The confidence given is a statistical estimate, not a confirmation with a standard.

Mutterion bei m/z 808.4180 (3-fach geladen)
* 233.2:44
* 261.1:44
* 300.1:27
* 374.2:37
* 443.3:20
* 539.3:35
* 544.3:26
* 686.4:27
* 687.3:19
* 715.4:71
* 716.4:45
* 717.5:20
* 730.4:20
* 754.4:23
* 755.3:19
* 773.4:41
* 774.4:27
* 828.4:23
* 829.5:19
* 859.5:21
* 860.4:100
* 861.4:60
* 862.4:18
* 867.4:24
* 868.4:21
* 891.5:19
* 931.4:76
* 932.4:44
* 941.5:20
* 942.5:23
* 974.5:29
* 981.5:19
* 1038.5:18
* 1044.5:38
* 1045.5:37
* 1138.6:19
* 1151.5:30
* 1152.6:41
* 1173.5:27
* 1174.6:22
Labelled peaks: y4 at 539.3, y5 at 686.4, y6 at 773.4, y7 at 860.4, y8 at 931.4, y9 at 1044.5, y10 at 1173.5, b2 at 261.1, b3 at 374.2, b7 at 754.4, b8 at 867.4, b11 at 1151.5, a2 at 233.2, y6 M+1 at 774.4, y7 M+1 at 861.4, y8 M+1 at 932.4, y10 M+1 at 1174.6
Top candidate: IFLDAGHLLGNVELASSFSNYR
Conf.: 99%
Chemical formula: C110H167N29O33
Monoisotopic mass: 2422.2281 Da
Precursor mass error: +1.7 ppm
Matched intensity: 54%
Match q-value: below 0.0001
Protein: Nitroreductase domain-containing protein (Tery_4337, Q10WP5)
Position in protein: 198-219
Neutral mass: 2422.232 Da

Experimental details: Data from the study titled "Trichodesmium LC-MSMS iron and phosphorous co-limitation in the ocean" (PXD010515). Taxon: Trichodesmium erythraeum IMS101. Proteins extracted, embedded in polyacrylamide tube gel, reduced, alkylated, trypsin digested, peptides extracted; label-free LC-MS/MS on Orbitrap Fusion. Conditions of this sample: strain: IMS101. Proteins were cut into peptides with trypsin. Instrument | Orbitrap Fusion. MS2 resolution: low (0.5 m/z tolerance).